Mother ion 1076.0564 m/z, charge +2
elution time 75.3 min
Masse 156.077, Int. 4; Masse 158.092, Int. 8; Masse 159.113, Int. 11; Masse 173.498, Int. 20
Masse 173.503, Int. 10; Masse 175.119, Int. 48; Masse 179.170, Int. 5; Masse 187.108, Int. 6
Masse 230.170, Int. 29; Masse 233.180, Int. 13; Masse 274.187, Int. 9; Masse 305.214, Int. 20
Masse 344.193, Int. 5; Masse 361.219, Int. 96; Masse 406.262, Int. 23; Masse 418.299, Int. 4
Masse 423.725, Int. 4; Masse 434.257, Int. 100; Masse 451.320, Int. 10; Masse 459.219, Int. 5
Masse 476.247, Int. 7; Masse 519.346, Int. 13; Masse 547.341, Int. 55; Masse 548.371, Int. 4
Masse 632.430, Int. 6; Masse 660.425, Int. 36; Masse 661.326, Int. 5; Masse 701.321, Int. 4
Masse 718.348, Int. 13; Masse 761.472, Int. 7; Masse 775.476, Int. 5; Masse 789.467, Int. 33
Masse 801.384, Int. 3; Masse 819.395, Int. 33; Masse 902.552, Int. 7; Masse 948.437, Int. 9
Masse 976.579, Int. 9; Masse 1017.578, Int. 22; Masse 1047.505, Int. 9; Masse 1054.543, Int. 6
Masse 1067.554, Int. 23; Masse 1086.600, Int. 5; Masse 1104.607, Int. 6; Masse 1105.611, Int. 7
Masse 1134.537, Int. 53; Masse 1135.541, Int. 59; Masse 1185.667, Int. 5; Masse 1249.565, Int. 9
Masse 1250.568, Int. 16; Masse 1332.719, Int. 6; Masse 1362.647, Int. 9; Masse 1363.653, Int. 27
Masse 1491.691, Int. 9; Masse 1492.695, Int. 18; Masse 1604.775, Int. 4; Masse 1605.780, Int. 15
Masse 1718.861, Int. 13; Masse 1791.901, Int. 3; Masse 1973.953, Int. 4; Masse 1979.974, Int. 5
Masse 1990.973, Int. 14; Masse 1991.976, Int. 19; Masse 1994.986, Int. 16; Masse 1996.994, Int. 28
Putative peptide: [TMTpro]-ELLELDSVETGGQDSVR - 0.99
Modifications: a TMTpro tag on the N-terminus; Elemental formula: C84[13C]7H152N22[15N]2O35; Calculated monoisotopic mass: 2150.1027 Da; Matched intensity: 72%; Backbone bonds with an ion: 15 of 16; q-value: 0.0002; Order taken from the database: G12-Q13
Matched peaks: y1 (175.119); y2 (274.187); y3 (361.219); y4 (476.247); y6 (661.326); y7 (718.348); y8 (819.395); y9 (948.437); y10 (1047.505); y11 (1134.537); y12 (1249.565); y13 (1362.647); y14 (1491.691); y15 (1604.775); b1 (434.257); b2 (547.341); b3 (660.425); b4 (789.467); b5 (902.552); b6 (1017.578); b7 (1104.607); b9 (1332.719); y1-NH3 (158.092); y3-NH3 (344.193); y4-NH3 (459.219); y7-NH3 (701.321); y8-H2O (801.384); b7-H2O (1086.600); b8-H2O (1185.667); a1 (406.262); a2 (519.346); a3 (632.430); a4 (761.472); precursor-NH3²⁺ (1067.554); int SV-CO (159.113); int SV (187.108); tag ion (305.214); b7+i (1105.611); y11+i (1135.541)

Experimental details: Origin (species): Rattus norvegicus. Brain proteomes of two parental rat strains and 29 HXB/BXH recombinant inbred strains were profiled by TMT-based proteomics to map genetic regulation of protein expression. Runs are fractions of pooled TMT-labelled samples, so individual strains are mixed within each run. The sample: material: whole brain. The proteins underwent trypsin digestion. MS/MS on Orbitrap Fusion, fragmentation by HCD.